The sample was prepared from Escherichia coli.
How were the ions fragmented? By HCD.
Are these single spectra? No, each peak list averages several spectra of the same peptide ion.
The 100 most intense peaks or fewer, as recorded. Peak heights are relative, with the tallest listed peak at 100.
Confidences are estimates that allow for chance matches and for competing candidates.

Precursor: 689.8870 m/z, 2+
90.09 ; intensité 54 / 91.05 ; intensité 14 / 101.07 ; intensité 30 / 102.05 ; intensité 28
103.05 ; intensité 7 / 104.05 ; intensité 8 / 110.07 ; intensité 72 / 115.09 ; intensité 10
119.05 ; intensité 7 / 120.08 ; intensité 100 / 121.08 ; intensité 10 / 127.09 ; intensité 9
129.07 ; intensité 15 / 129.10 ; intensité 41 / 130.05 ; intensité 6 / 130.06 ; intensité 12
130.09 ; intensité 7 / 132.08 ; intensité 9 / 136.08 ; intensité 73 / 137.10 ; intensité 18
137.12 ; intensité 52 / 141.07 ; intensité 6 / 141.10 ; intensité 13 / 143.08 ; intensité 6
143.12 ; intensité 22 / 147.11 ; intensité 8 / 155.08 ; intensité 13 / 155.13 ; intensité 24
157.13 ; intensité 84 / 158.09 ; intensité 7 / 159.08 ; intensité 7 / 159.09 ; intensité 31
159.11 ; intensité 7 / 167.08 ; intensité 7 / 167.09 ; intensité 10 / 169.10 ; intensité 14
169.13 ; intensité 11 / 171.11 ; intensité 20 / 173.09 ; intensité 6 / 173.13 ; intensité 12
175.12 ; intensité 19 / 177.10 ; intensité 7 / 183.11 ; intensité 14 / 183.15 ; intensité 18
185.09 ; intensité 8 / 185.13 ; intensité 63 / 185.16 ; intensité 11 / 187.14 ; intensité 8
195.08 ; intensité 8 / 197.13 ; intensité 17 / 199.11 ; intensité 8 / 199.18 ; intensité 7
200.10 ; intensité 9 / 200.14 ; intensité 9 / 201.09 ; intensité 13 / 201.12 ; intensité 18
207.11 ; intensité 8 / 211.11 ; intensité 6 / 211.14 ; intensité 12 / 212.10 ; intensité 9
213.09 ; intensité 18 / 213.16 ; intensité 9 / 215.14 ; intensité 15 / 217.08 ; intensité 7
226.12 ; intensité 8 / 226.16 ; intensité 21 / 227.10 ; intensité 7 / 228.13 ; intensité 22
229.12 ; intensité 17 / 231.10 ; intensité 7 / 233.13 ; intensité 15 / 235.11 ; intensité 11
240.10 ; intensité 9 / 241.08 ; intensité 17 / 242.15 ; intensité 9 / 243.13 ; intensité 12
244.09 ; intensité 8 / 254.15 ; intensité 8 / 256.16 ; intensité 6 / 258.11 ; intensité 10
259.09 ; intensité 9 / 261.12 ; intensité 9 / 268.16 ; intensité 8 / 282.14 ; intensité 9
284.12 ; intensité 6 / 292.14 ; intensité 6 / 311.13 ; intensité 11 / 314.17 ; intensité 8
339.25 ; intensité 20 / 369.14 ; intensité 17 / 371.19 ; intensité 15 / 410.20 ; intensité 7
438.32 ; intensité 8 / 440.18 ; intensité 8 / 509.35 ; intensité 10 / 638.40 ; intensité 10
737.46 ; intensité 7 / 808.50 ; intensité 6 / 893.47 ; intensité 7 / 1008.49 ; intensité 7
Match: ALEEQAVEAVLAK[Label:13C(6)15N(2)]
Conf.: 99%
Intensity explained: 23%
Cleavages seen: 10 of 12
Protein: Trigger factor (tig, P0A850)
Order taken from the database: A1-L2, E4-Q5
Annotated peaks:
y1	155.13
y2	226.16
y3	339.25
y4	438.32
y5	509.35
y6	638.40
y7	737.46
y8	808.50
b2	185.13
b3	314.17
y1-H2O	137.12
a2	157.13
immonium Q	101.07
immonium E	102.05